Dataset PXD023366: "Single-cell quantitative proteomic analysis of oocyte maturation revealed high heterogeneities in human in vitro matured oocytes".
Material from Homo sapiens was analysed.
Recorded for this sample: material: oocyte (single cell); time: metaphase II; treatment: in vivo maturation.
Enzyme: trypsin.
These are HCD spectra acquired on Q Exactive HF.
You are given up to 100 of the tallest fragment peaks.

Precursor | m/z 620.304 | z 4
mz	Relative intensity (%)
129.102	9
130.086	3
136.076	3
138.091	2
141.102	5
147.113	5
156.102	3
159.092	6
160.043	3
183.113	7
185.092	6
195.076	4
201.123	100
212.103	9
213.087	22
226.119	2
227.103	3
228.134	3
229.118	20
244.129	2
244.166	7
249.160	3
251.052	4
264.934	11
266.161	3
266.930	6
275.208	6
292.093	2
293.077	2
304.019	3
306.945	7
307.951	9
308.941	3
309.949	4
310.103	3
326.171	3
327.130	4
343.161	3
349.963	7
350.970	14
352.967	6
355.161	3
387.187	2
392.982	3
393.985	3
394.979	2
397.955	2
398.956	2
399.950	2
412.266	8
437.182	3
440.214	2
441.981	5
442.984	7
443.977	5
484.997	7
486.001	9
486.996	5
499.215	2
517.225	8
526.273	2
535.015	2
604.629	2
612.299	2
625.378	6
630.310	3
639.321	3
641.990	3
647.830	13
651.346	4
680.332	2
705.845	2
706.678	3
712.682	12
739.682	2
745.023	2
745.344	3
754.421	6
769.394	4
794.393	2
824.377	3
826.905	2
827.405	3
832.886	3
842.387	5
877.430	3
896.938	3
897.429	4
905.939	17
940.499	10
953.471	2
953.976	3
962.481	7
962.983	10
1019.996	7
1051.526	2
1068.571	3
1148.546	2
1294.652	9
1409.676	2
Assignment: DLNPDIGTDKDPEQWENVHKK (confidence 99%)
Chemical formula: C107H164N30O38; Matched intensity: 61%; Bond coverage: 16 of 20; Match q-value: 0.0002; Source protein: L-lactate dehydrogenase A-like 6A (LDHAL6A, Q6ZMR3)
Fragment matches:
| m/z | ion |
|---|---|
| 147.113 | y1 |
| 275.208 | y2 |
| 412.266 | y3 |
| 138.091 | y3+++ |
| 625.378 | y5 |
| 754.421 | y6 |
| 940.499 | y7 |
| 1294.652 | y10 |
| 647.830 | y10++ |
| 1409.676 | y11 |
| 769.394 | y12++ |
| 826.905 | y13++ |
| 877.430 | y14++ |
| 905.939 | y15++ |
| 962.481 | y16++ |
| 641.990 | y16+++ |
| 1019.996 | y17++ |
| 680.332 | y17+++ |
| 712.682 | y18+++ |
| 229.118 | b2 |
| 343.161 | b3 |
| 440.214 | b4 |
| 129.102 | y1-H2O |
| 130.086 | y1-NH3 |
| 526.273 | y8-NH3++ |
| 639.321 | y10-NH3++ |
| 896.938 | y15-H2O++ |
| 897.429 | y15-NH3++ |
| 953.471 | y16-H2O++ |
| 953.976 | y16-NH3++ |
| 201.123 | a2 |
| 185.092 | int PD-CO |
| 212.103 | int NP |
| 213.087 | int PD |
| 227.103 | int PE |
| 228.134 | int LN |
| 244.129 | int DK |
| 266.161 | int HK |
| 326.171 | int PDI |
| 327.130 | int NPD |
| 355.161 | int PEQ |
| 387.187 | int DIGT |
| 159.092 | immonium W |
| 827.405 | y13++ 13C |
| 962.983 | y16++ 13C |